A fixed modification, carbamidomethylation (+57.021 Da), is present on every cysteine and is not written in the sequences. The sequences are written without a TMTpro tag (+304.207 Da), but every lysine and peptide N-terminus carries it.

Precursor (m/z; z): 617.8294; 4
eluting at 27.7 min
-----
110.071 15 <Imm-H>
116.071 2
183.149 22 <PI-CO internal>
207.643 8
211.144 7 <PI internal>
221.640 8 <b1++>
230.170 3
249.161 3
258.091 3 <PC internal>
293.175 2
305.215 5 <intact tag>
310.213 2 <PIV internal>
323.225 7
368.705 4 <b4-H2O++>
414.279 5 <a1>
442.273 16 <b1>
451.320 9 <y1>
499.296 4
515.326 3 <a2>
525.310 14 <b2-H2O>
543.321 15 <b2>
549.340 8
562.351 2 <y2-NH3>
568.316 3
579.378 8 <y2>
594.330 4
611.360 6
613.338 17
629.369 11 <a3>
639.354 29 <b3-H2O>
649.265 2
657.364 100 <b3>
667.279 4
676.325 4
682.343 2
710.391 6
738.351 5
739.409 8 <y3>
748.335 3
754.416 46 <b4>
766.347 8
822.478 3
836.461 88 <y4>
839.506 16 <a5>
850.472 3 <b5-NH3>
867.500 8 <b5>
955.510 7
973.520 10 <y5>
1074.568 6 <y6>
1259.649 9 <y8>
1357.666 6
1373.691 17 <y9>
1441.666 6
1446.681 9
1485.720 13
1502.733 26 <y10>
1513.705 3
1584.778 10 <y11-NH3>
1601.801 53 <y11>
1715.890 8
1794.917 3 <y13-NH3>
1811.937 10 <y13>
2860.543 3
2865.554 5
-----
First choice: HTNPIVENGQTHPCQK
Certainty: very strong
Modifications: only the fixed ones
Theoretical neutral mass: 2467.2887 Da
Mass error: -0.1 ppm
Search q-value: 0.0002
Protein: Transportin 3 (Tnpo3, D4AAM0)
Position in protein: 621-636
Protein's organism: Rattus norvegicus

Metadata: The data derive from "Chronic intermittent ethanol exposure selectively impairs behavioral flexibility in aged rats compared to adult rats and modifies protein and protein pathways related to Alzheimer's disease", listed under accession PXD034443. The sample was taken from Rattus norvegicus. Conditions of this sample: material: hippocampus; time: young adult (8 weeks old at start); tmt mix: ethanol gavage and water gavage rats; fraction: 24. Digestion was done with trypsin. The instrument used was Q Exactive HF.